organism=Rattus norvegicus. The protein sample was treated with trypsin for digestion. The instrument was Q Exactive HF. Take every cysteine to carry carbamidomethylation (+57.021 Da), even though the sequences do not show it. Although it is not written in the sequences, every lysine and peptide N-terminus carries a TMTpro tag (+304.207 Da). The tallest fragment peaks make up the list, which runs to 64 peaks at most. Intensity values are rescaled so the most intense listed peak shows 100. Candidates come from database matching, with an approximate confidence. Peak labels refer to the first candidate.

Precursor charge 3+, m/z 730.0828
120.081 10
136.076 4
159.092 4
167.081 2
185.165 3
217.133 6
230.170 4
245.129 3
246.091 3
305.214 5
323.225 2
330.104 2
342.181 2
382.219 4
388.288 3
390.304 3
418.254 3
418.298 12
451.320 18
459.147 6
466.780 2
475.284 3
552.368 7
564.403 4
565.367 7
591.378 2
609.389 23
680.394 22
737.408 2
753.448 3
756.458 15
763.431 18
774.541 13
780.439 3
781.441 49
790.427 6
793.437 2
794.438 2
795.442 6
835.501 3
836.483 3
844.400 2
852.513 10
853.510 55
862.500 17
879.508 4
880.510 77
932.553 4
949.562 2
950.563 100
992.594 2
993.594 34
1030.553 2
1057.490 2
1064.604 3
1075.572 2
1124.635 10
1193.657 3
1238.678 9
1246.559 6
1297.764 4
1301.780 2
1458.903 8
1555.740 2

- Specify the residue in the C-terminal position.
  That is lysine (K).

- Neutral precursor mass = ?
  2187.227 Da; that is (m/z − 1.00728) times 3.

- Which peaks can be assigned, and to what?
  950.563 y6, 880.510 b5, 853.510 y5, 781.441 b4, 993.594 b6, 609.389 y3, 680.394 b3, 763.431 b4-H2O, 451.320 y1, 862.500 b5-H2O, 756.458 y4, 418.298 b1, 120.081 imm F, 1124.635 b7, 852.513 a5, 1238.678 b8, 565.367 b2, 552.368 y2, 217.133 int PF-CO, 305.214 intact tag, 932.553 y6-H2O, 836.483 y5-NH3, 835.501 y5-H2O, 245.129 int PF, 753.448 a4, 246.091 int MN, 418.254 y5-H2O(2+), 1064.604 y7, 390.304 a1, 591.378 y3-H2O, 342.181 int PPF, 466.780 y6-H2O(2+)

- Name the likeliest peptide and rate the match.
  LFDTVIMNPPFGTK, probability 0.99

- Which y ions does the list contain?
  y1, y2, y3, y4, y5, y6 and y7.

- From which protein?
  Methyltransferase-like protein 5 (Mettl5, A0A8I6AKX6), residues 119 to 132.

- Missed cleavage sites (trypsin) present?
  Zero missed sites.